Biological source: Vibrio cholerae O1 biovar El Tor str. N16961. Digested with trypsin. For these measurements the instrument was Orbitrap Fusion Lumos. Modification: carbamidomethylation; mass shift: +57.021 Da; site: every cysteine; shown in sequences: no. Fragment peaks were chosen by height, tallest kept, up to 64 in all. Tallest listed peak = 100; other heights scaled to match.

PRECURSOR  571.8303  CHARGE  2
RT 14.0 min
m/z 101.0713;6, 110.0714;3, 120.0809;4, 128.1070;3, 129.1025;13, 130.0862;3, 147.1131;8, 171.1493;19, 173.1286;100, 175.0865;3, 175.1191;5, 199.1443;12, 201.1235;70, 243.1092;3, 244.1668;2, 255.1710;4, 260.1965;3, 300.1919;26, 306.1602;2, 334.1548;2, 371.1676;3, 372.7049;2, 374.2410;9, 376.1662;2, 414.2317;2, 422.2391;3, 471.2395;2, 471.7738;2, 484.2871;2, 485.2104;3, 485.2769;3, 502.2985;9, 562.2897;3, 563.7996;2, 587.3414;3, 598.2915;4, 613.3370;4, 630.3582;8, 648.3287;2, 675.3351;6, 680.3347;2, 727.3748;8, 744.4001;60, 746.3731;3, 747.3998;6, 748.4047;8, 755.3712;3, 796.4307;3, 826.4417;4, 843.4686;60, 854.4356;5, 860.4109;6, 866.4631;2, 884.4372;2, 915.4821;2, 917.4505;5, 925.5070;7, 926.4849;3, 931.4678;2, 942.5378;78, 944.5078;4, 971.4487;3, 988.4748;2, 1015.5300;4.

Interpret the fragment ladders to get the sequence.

Converting the precursor at m/z 571.8303 (2+) to neutral mass gives 1141.646 Da.

y ladder, read from the C-terminal end, beginning with water plus a proton (19.018):
y1 147.1131: +128.0953 = K
y2 260.1965: +113.0834 = L/I
y3 374.2410: +114.0445 = N
y4 502.2985: +128.0575 = Q
y5 630.3582: +128.0597 = Q
y6 744.4001: +114.0419 = N
y7 843.4686: +99.0685 = V
y8 942.5378: +99.0692 = V
Last y ion to MH+: 200.12 = possibly L/I + S, or T + V (order not shown)

Take a proton (1.007) as the start and read the b series from the N-terminus:
b2 201.1235: +200.1162 = possibly L/I + S, or T + V (order not shown)
b3 300.1919: +99.0684 = V

From these steps alone: [200.1162]VVNQQNLK. Read L as L or I.

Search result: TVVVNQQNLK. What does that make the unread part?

200.1162 Da is TV, whose residues add up to 200.116.
Its calculated mass is 1141.646 Da, and the precursor gives 1141.646.

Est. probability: 99%
Marked peaks: 101.0713 (imm. Q), 129.1025 (y(1)-H2O+), 130.0862 (y(1)-NH3+), 147.1131 (y(1)+), 171.1493 (int(VV-CO)), 173.1286 (a(2)+), 199.1443 (int(VV)), 201.1235 (b(2)+), 243.1092 (int(NQ)), 260.1965 (y(2)+), 300.1919 (b(3)+), 371.1676 (int(NQQ)), 372.7049 (y(6)++), 374.2410 (y(3)+), 422.2391 (y(7)++), 471.7738 (y(8)++), 484.2871 (y(4)-H2O+), 485.2104 (int(NQQN)), 485.2769 (y(4)-NH3+), 502.2985 (y(4)+), 613.3370 (y(5)-NH3+), 630.3582 (y(5)+), 727.3748 (y(6)-NH3+), 744.4001 (y(6)+), 826.4417 (y(7)-NH3+), 843.4686 (y(7)+), 925.5070 (y(8)-NH3+), 942.5378 (y(8)+)